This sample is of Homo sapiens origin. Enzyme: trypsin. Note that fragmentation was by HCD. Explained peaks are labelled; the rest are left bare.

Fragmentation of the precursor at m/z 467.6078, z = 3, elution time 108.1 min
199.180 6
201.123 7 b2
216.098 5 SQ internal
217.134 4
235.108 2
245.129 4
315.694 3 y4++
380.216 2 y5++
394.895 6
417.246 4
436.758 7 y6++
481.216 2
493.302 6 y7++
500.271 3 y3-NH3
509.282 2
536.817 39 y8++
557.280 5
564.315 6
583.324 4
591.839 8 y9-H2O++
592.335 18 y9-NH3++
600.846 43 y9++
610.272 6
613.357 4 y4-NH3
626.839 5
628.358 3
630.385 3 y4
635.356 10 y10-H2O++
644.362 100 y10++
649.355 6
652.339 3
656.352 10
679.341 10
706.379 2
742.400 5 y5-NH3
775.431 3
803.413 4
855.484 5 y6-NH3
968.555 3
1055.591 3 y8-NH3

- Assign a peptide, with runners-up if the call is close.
  LSQSLLELWRR (0.99)

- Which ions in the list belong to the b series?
  b2.